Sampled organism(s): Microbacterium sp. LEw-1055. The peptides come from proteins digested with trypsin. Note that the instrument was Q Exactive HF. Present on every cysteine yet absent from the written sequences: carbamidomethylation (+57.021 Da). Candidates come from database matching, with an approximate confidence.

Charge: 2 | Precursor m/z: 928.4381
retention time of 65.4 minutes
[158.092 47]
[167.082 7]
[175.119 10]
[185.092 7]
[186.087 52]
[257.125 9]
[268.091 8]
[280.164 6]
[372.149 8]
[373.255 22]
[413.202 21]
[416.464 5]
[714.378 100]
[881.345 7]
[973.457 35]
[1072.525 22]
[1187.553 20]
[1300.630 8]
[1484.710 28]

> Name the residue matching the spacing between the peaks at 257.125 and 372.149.
Gap: 115.024 | Match: aspartate (D) | Residue mass: 115.027

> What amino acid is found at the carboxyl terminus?
The residue is arginine (R).

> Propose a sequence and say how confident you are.
NAADPSLDVSGDPEDVVR
Reliability: 99%

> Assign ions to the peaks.
175.119 is y1; 373.255 is y3; 714.378 is y6; 973.457 is y9; 1072.525 is y10; 1187.553 is y11; 1300.630 is y12; 1484.710 is y14; 186.087 is b2; 257.125 is b3; 372.149 is b4; 158.092 is a2; 167.082 is int PS-H2O; 185.092 is int PS; 413.202 is int DPSL

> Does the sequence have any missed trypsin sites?
No missed sites.

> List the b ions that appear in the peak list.
b2, b3 and b4.